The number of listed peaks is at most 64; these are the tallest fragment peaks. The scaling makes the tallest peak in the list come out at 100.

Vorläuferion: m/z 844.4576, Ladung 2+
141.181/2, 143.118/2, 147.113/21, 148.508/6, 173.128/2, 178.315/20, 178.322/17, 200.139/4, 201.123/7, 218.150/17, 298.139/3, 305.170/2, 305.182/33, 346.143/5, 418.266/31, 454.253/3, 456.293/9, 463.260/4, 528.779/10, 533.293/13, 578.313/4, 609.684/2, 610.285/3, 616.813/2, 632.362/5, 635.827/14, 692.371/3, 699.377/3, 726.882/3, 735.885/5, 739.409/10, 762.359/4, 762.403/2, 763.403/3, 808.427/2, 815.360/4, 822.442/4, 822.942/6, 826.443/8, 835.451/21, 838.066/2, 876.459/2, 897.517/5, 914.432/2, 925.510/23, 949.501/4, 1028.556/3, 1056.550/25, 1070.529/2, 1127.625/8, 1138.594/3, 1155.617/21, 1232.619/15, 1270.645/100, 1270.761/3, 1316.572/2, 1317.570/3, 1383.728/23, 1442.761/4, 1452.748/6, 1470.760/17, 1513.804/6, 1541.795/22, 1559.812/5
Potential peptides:
- VTVRPGESVMVN[Deamidated]ISAK (0.99)
PTMs: deamidation on N12
Formula: C72H126N20O24S
Calculated monoisotopic mass: 1686.8975 Da
Error: +1.9 ppm
Explained intensity: 84%
Cleavages seen: 11 of 15
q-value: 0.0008
Organism: Homo sapiens
Residues whose order the peaks leave open: V1-T2, V3-R4, P5-E7
Explained peaks: y1+ at 147.11 | a2+ at 173.13 | y2-H2O+ at 200.14 | b2+ at 201.12 | y2+ at 218.15 | y3+ at 305.18 | int. MVN[Deamidated] at 346.14 | y4+ at 418.27 | b9-H2O++ at 454.25 | b4+ at 456.29 | b9++ at 463.26 | b10++ at 528.78 | y5+ at 533.29 | b11++ at 578.31 | y12++ at 616.81 | y6+ at 632.36 | b12++ at 635.83 | b13++ at 692.37 | b14-H2O++ at 726.88 | b14++ at 735.89 | b7+ at 739.41 | b15-H2O++ at 762.40 | y7+ at 763.40 | b8-H2O+ at 808.43 | b8+ at 826.44 | prec-H2O++ at 835.45 | a9+ at 897.52 | b9+ at 925.51 | y9+ at 949.50 | a10+ at 1028.56 | b10+ at 1056.55 | a11+ at 1127.63 | b11-NH3+ at 1138.59 | b11+ at 1155.62 | y12+ at 1232.62 | b12+ at 1270.65 | b13+ at 1383.73 | a14+ at 1442.76 | b14-H2O+ at 1452.75 | b14+ at 1470.76 | a15+ at 1513.80 | b15+ at 1541.80

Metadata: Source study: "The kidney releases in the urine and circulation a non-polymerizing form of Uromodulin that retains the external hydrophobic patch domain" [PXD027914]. Species: Homo sapiens. Recorded for this sample: method: Orbitrap Fusion Lumos, trypsin digest, EThcD. The protease here was trypsin. Fragmentation was done with HCD.